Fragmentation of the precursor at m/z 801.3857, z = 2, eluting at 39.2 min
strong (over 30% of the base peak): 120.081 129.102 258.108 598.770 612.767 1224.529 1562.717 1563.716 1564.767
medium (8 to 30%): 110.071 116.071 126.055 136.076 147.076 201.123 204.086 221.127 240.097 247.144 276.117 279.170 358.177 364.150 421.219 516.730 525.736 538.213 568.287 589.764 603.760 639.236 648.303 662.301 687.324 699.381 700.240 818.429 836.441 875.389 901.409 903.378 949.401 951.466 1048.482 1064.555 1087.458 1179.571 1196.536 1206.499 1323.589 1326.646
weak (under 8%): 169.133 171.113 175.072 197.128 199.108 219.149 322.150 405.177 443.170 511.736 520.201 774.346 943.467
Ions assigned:
* 279.170 = y2 +FL
* 699.381 = y6
* 836.441 = y7 +H
* 951.466 = y8 +D
* 1064.555 = y9 +I
* 1179.571 = y10 +D
* 1326.646 = y11 +F
* 175.072 = b2 +SS
* 276.117 = b3 +T
* 538.213 = b5 +FD
* 903.378 = b8 +IDH
* 1087.458 = b10 +PS
* 1224.529 = b11 +H
* 612.767 = b11++
* 1323.589 = b12 +V
* 662.301 = b12++
* 818.429 = y7-H2O
* 258.108 = b3-H2O
* 405.177 = b4-H2O
* 520.201 = b5-H2O
* 603.760 = b11-H2O++
* 147.076 = a2
* 875.389 = a8
* 1196.536 = a11
* 219.149 = int(VF-CO)
* 247.144 = int(VF)
* 322.150 = int(HPS)
* 364.150 = int(TFD)
* 421.219 = int(PSHV)
* 568.287 = int(PSHVF)
* 110.071 = Imm-H
* 120.081 = Imm-F
Suggested sequence: SSTFDIDHPSHVFL
Est. probability: 0.99
Next best: -
Mods: none
Monoisotopic mass: 1600.7522 Da
Share of listed intensity explained: 50%
Backbone bonds with an ion: 10 of 13
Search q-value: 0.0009
Species: Diaphorina citri
Precursor neutral mass: 1600.757 Da
Residues the ladder does not order: P9-S10, F13-L14

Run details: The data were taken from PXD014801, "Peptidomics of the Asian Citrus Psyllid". The sample was taken from Diaphorina citri. The samples were not digested with a protease. The peptides were measured on Orbitrap Fusion Lumos.